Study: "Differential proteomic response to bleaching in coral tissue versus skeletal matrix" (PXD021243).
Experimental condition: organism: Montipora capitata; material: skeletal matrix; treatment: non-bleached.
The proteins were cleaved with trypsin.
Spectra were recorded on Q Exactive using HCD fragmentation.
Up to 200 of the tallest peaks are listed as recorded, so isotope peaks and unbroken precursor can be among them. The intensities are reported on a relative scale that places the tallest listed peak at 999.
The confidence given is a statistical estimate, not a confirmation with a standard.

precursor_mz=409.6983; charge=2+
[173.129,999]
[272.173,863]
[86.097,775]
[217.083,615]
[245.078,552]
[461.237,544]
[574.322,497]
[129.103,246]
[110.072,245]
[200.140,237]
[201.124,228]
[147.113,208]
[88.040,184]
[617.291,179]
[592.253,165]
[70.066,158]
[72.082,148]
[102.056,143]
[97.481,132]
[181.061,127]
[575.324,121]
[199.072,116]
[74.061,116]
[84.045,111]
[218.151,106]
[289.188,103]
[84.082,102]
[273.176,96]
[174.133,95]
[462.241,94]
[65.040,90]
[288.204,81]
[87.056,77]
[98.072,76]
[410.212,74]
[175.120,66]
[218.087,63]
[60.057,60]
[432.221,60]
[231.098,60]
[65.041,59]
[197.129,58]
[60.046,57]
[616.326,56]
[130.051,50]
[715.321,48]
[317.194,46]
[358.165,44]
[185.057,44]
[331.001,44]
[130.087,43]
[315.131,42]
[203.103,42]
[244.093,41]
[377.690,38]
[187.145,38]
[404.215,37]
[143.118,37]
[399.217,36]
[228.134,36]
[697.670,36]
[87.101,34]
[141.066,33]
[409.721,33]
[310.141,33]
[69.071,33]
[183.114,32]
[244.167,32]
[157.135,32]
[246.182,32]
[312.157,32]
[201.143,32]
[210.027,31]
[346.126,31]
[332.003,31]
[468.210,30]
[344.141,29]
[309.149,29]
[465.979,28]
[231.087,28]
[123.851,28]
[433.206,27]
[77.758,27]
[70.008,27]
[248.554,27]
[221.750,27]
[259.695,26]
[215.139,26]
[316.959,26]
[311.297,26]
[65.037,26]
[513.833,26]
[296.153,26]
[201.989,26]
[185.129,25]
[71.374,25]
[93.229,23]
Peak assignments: 147.113 = y1, 218.151 = y2, 289.188 = y3, 404.215 = y4, 461.237 = y5, 574.322 = y6, 245.078 = b2, 358.165 = b3, 129.103 = y1-H2O, 130.087 = y1-NH3, 200.140 = y2-H2O, 201.124 = y2-NH3, 88.040 = a1, 217.083 = a2, 244.093 = GDA internal, 315.131 = GDAA internal, 84.045 = imm(E-H2O), 84.082 = imm(K-NH3), 86.097 = imm(L/I), 102.056 = imm(E), 87.101 = imm(L/I) M+1, 201.143 = y2-H2O M+1, 218.087 = a2 M+1, 462.241 = y5 M+1, 575.324 = y6 M+1
Proposed sequence: DEIGDAAK
Est. probability: 0.99
Modified residues: none; Molecular formula: C33H55N9O15; Calculated mass: 817.3818 Da; Error: +0.3 ppm; Cleavages seen: 6 of 7; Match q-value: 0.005; Observed mass: 817.382 Da; Order not shown by the fragments: D1-E2